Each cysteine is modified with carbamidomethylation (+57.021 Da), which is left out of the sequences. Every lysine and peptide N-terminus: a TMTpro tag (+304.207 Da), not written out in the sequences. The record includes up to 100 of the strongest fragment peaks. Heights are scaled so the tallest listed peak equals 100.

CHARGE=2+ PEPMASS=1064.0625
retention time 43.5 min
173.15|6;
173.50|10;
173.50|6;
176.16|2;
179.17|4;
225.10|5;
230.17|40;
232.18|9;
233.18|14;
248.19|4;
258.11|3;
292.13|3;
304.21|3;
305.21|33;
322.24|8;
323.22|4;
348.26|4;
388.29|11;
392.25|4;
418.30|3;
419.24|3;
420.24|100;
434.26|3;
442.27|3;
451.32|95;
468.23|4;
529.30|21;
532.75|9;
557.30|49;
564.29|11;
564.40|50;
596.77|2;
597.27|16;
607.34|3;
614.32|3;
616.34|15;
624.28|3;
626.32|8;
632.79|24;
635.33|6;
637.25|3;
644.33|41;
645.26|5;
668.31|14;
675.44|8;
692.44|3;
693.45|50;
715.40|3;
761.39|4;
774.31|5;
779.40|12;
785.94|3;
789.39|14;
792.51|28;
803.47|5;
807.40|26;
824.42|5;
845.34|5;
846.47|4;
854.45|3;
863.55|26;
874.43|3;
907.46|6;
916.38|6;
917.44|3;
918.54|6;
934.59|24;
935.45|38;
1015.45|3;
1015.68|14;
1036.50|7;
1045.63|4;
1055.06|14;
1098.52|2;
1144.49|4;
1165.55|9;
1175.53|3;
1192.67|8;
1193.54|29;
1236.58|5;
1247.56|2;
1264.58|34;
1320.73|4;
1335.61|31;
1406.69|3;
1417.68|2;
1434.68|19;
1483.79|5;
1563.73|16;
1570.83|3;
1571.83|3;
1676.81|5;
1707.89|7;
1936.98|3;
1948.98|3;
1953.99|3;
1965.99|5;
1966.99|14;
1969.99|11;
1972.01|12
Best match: DHSYQEEAAVELK
Conf.: 99%
PTMs: only the fixed ones
Molecular formula: C81[13C]14H149N19[15N]4O31
Mass error: -1.7 ppm
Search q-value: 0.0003
Neutral mass: 2126.110 Da
Residues the ladder does not order: none
Assigned peaks: 225.10 = internal HS, 258.11 = internal QE, 292.13 = internal YQ, 305.21 = cleaved tag, 392.25 = a1+, 420.24 = b1+, 451.32 = y1+, 529.30 = a2+, 532.75 = b6++, 557.30 = b2+, 564.40 = y2+, 597.27 = b7++, 616.34 = a3+, 624.28 = b8-NH3++, 626.32 = b3-H2O+, 632.79 = b8++, 644.33 = b3+, 668.31 = b9++, 675.44 = y3-H2O+, 693.45 = y3+, 779.40 = a4+, 789.39 = b4-H2O+, 792.51 = y4+, 807.40 = b4+, 854.45 = y12++, 863.55 = y5+, 907.46 = a5+, 917.44 = b5-H2O+, 934.59 = y6+, 935.45 = b5+, 1045.63 = y7-H2O+, 1055.06 = p-H2O++, 1165.55 = a7+, 1175.53 = b7-H2O+, 1192.67 = y8+, 1193.54 = b7+, 1236.58 = a8+, 1247.56 = b8-NH3+, 1264.58 = b8+, 1320.73 = y9+, 1335.61 = b9+, 1406.69 = a10+, 1434.68 = b10+, 1483.79 = y10+, 1563.73 = b11+, 1570.83 = y11+, 1571.83 = y11+ isotope, 1676.81 = b12+, 1707.89 = y12+

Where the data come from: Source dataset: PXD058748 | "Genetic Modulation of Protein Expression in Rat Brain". Organism of origin: Rattus norvegicus. Cleavage enzyme: trypsin. Spectra were recorded on Orbitrap Fusion using HCD fragmentation.